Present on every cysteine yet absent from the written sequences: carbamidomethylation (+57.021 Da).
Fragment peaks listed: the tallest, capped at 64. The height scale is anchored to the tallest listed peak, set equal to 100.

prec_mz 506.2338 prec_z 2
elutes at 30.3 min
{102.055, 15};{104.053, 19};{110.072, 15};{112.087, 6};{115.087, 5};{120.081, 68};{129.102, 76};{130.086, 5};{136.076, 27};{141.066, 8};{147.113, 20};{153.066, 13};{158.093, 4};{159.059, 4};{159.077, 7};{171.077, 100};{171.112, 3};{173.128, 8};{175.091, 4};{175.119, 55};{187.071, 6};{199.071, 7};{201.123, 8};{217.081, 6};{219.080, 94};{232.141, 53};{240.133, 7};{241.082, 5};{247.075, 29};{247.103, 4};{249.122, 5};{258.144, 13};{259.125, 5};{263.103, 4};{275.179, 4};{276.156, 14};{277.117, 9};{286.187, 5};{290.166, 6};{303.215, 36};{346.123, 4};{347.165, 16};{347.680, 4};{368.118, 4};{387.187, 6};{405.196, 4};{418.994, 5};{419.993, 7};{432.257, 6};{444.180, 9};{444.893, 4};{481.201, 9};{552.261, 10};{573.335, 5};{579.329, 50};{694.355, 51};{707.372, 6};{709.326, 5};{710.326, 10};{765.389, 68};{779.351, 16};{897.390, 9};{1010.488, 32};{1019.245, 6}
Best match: DMADFEKR
Reliability: 99%
Alternative assignments: -
Modified residues: none | Calculated mass: 1010.4491 Da | Precursor error: +3.9 ppm | Bonds covered: 6 of 7
Interpreted peaks: 102.055 is immonium E | 104.053 is immonium M | 112.087 is immonium R-NH3 | 120.081 is immonium F | 158.093 is y1-NH3 | 159.077 is internal AD-CO | 175.119 is y1 | 187.071 is internal AD | 219.080 is a2 | 240.133 is internal EK-H2O | 247.075 is b2 | 249.122 is internal FE-CO | 258.144 is internal EK | 263.103 is internal DF | 277.117 is internal FE | 286.187 is y2-NH3 | 290.166 is y4(2+) | 303.215 is y2 | 347.680 is y5(2+) | 432.257 is y3 | 579.329 is y4 | 694.355 is y5 | 765.389 is y6

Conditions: Sample conditions: material: cell pellet. Cleaved with trypsin. The instrument used was Q Exactive.